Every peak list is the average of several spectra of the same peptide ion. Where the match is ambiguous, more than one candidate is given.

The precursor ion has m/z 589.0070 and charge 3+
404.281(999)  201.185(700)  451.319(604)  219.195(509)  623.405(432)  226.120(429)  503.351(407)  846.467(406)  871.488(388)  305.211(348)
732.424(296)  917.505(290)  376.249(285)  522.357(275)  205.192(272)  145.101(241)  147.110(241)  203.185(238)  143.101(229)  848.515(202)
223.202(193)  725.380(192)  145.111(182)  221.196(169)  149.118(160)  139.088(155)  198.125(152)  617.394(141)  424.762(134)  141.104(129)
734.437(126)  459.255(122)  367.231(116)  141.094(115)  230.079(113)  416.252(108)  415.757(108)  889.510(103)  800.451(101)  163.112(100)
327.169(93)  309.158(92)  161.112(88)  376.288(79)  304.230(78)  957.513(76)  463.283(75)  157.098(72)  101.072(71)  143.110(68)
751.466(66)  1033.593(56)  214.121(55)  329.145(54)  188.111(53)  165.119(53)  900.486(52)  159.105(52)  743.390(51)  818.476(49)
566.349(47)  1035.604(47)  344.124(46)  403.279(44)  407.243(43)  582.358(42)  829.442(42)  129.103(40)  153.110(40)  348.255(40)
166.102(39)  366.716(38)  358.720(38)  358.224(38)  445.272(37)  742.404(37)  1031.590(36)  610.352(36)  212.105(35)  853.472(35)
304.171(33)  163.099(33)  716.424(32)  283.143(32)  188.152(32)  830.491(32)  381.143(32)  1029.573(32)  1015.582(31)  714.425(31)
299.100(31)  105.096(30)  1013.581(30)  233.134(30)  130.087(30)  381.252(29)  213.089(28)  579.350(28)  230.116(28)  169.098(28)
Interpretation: [+304.2054]-VVNDNAPQTAK[+304.2054] (99%)
Monoisotopic mass: 1763.9991 Da
Cleavages seen: 10 of 10
Protein match: Cell division protein FtsZ (ftsZ, P0A9A6)
Location: 357-367
Matched peaks: Q immonium 101.072, internal-AP-CO 141.104, internal-AP 169.098, internal-PQ-CO 198.125, internal-QT-H2O 212.105, internal-VN 214.121, internal-PQ 226.120, internal-ND 230.079, internal-QT 230.116, internal-NAP 283.143, intact tag 305.211, internal-PQT-H2O 309.158, internal-PQT 327.169, internal-VND 329.145, internal-NDN 344.124, y4-H2O^2 367.231, a1 376.288, b1 404.281, y5-H2O^2 415.757, y5-NH3^2 416.252, y5^2 424.762, y1 451.319, b2 503.351, y2 522.357, b3 617.394, y3 623.405, b4 732.424, y4-NH3 734.437, y4 751.466, a5 818.476, b5-NH3 829.442, b5 846.467, y5 848.515, a6 889.510, b6-NH3 900.486, b6 917.505, y7-H2O 1015.582, y7 1033.593

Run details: Sample from Escherichia coli. How were the ions fragmented? By HCD.